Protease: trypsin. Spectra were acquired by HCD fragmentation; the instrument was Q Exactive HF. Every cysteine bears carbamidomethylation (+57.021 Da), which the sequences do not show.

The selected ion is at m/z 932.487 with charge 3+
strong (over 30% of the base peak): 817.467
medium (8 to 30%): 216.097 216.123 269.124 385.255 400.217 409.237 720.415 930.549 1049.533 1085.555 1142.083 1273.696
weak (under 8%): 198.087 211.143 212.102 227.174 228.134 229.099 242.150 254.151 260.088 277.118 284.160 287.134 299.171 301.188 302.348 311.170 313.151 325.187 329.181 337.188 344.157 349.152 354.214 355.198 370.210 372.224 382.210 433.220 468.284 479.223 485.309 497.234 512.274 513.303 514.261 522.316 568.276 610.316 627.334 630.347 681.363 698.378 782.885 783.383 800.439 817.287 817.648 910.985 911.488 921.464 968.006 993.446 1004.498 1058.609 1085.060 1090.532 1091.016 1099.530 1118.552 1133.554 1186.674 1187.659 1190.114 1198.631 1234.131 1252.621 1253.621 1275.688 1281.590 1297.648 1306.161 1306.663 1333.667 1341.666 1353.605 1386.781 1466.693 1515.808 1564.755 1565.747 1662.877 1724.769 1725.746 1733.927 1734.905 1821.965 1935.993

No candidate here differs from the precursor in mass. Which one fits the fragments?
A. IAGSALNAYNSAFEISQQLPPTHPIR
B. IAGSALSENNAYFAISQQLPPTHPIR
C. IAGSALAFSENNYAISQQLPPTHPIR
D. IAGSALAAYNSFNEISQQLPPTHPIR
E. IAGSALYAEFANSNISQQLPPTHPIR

It's A: IAGSALNAYNSAFEISQQLPPTHPIR.

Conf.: 99%
Assigned peaks: {"int SQ-H2O": 198.087, "int LP": 211.143, "int SQ": 216.097, "int LN": 228.134, "b3": 242.150, "int FE": 277.118, "int AGSA": 287.134, "int ALN": 299.171, "a4": 301.188, "b4-H2O": 311.170, "b4": 329.181, "int SQQ": 344.157, "int NAY": 349.152, "int QQL": 370.210, "a5": 372.224, "b5-H2O": 382.210, "y3": 385.255, "b5": 400.217, "y7++": 409.237, "int PPTH": 433.220, "a6": 485.309, "b6": 513.303, "y4": 522.316, "b7-NH3": 610.316, "b8-NH3": 681.363, "b8": 698.378, "y6": 720.415, "y7-NH3": 800.439, "y7": 817.467, "y16++": 910.985, "y16++ M+1": 911.488, "y8": 930.549, "y17++": 968.006, "y18++": 1049.533, "y9": 1058.609, "y19++": 1085.060, "y19++ M+1": 1085.555, "b12": 1133.554, "y20++": 1142.083, "y10": 1186.674, "y21-NH3++": 1190.114, "y21++": 1198.631, "y22++": 1234.131, "y11": 1273.696, "y24-NH3++": 1297.648, "y24++": 1306.161, "y24++ M+1": 1306.663, "y25++": 1341.666, "y12": 1386.781, "y13": 1515.808, "y14": 1662.877, "y15": 1733.927}